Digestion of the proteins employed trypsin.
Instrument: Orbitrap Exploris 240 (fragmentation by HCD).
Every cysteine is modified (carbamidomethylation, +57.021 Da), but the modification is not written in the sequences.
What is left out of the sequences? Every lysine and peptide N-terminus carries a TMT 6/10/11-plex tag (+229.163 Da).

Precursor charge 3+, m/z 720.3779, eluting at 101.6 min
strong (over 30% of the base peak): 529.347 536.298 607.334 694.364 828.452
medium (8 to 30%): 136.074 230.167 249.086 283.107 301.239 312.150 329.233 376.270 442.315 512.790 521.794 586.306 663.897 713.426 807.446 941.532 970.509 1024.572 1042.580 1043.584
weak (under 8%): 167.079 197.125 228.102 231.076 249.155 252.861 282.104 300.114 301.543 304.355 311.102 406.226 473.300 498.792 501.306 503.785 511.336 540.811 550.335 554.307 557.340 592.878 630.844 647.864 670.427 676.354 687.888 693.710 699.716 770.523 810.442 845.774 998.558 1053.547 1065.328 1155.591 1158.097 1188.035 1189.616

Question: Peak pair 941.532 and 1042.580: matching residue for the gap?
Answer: Observed difference: 101.048. Matching residue: threonine (T). Residue mass: 101.048.

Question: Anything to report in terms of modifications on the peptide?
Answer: Yes. On the peptide: oxidation on M9.

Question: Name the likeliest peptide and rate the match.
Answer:
1. VLSPSDLTM(ox)YLSACK: secure, 99%

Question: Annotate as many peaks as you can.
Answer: immonium Y = 136.074 | whole tag = 230.167 | TM(ox)-H2O internal = 231.076 | TM(ox) internal = 249.086 | PSD-H2O internal = 282.104 | M(ox)Y-CO internal = 283.107 | PSD internal = 300.114 | a1 = 301.239 | M(ox)Y internal = 311.102 | b1 = 329.233 | y1 = 376.270 | b2 = 442.315 | b3-H2O = 511.336 | b3 = 529.347 | y2 = 536.298 | y3 = 607.334 | y4-H2O = 676.354 | y4 = 694.364 | b5 = 713.426 | y5 = 807.446 | b6-H2O = 810.442 | b6 = 828.452 | b7 = 941.532 | y6 = 970.509 | b8-H2O = 1024.572 | b8 = 1042.580 | b8 isotope = 1043.584 | y7-CH4SO = 1053.547 | b9 = 1189.616

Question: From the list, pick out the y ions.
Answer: y1, y2, y3, y4, y5 and y6.

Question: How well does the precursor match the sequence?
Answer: By calculation the m/z is 720.3879, which means an error of -13.9 ppm.